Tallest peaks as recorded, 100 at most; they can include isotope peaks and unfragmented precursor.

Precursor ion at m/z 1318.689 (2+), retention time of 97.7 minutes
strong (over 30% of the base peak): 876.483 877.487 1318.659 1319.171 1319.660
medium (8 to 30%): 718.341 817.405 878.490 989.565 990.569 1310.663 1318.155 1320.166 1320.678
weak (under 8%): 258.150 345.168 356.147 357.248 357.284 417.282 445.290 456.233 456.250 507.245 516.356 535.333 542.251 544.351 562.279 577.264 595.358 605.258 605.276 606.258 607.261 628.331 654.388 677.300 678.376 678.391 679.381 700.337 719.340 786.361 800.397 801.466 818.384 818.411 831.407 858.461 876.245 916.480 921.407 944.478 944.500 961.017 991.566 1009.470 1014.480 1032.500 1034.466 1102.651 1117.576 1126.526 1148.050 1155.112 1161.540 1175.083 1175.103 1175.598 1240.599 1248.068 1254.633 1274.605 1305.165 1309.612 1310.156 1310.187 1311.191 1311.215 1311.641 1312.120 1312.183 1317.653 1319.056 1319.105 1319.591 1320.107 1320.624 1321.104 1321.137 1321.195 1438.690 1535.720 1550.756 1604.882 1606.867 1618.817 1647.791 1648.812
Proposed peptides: {"[Formyl]-ESVNYLVSQQNMLLIPTSFSPLK": "35%"}
Peak labels: {"357.248": "y3", "678.376": "y6", "858.461": "y8-H2O", "876.483": "y8", "877.487": "y8 iso1", "878.490": "y8 iso2", "989.565": "y9", "990.569": "y9 iso1", "991.566": "y9 iso2", "1102.651": "y10", "1310.187": "precursor-NH3²⁺", "1647.791": "b14"}

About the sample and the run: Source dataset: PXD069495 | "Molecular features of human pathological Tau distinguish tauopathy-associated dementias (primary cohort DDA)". Material from Homo sapiens was analysed. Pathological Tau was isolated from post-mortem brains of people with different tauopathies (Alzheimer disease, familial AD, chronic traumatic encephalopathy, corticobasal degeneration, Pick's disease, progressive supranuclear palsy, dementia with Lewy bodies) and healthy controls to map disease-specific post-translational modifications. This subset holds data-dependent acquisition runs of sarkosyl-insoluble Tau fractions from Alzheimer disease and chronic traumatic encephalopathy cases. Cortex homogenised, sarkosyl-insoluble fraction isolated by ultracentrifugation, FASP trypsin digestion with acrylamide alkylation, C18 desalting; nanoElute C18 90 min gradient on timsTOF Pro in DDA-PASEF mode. Recorded for this sample: material: cerebral cortex; clinical group: chronic traumatic encephalopathy; extract: sarkosyl-insoluble fraction. Protease: trypsin. Instrument for these spectra: timsTOF Pro.